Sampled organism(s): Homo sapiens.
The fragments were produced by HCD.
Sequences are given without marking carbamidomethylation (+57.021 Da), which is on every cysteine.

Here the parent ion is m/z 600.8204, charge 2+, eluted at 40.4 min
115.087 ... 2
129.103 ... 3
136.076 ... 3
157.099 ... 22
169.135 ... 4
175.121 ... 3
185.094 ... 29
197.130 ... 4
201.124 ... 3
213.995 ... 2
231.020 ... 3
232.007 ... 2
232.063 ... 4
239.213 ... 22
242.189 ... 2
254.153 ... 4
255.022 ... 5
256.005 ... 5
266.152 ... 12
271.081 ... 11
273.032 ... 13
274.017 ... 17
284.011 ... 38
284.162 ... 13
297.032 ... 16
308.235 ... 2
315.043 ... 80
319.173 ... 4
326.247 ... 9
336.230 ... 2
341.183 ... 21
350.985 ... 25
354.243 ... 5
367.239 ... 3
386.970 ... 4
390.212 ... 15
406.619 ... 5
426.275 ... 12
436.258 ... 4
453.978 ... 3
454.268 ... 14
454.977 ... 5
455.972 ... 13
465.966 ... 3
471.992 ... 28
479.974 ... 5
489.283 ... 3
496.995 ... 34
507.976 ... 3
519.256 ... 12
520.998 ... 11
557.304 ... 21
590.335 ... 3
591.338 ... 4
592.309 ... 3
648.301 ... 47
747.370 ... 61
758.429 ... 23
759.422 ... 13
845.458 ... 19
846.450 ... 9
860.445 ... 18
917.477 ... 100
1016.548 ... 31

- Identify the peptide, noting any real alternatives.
  SPVGLVEEAGSR
Confidence in the match: 0.99

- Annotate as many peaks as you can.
  175.121 = y1, 319.173 = y3, 390.212 = y4, 519.256 = y5, 648.301 = y6, 747.370 = y7, 860.445 = y8, 917.477 = y9, 1016.548 = y10, 557.304 = y11++, 185.094 = b2, 284.162 = b3, 341.183 = b4, 454.268 = b5, 266.152 = b3-H2O, 436.258 = b5-H2O, 157.099 = a2, 426.275 = a5, 592.309 = prec-NH3++, 169.135 = int. PV-CO, 197.130 = int. PV, 254.153 = int. PVG, 367.239 = int. PVGL

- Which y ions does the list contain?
  y1, y3, y4, y5, y6, y7, y8, y9, y10 and y11.

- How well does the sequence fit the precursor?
  Theoretical m/z 600.8146; mass error +9.7 ppm.

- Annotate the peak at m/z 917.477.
  The peak at m/z 917.477 comes from y9, that is, the last 9 residues (GLVEEAGSR), charge 1+.